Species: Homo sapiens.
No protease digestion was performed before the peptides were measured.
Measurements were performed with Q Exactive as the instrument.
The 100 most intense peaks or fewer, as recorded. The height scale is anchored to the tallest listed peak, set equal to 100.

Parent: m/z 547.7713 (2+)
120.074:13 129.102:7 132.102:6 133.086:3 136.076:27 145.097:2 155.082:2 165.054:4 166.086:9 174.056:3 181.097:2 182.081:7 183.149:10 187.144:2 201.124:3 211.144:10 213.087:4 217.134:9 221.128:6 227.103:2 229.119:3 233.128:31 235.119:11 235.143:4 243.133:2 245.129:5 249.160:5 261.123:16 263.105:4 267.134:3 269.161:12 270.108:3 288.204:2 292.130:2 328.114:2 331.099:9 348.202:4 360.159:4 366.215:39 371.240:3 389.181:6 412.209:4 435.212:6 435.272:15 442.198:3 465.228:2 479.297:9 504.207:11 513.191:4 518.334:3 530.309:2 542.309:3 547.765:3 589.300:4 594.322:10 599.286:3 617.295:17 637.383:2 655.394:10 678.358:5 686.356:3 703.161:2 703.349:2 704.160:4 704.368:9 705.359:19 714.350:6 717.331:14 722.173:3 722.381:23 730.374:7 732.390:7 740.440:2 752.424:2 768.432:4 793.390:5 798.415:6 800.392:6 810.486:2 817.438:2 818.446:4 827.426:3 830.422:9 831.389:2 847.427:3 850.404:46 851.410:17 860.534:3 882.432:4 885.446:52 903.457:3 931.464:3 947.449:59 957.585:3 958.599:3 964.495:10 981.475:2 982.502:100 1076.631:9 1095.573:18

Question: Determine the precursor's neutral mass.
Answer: The value is 1093.528 Da, the product of (m/z − 1.00728) and 2.

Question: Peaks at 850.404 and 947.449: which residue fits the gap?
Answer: A gap of 97.045 fits proline (P), residue mass 97.053.

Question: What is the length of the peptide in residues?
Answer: 9 residues long.

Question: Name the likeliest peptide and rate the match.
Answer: FPGDQDLRF
Confidence in the match: almost certain

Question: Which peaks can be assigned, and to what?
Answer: 166.086 y1 +F, 435.272 y3 +LR, 678.358 y5 +QD, 793.390 y6 +D, 850.404 y7 +G, 947.449 y8 +P, 245.129 b2 +FP, 465.228 b8++, 217.134 a2, 547.765 prec++, 851.410 y7 M+1
Probable co-eluting peptide: IPYQDLPHL, 2+, precursor 548.30. Ions: 132.102 y1, 211.144 b2, 269.161 y2, 366.215 y3, 479.297 y4, 594.322 y5, 617.295 b5, 722.381 y6, 730.374 b6, 827.426 b7, 885.446 y7, 964.495 b8, 982.502 y8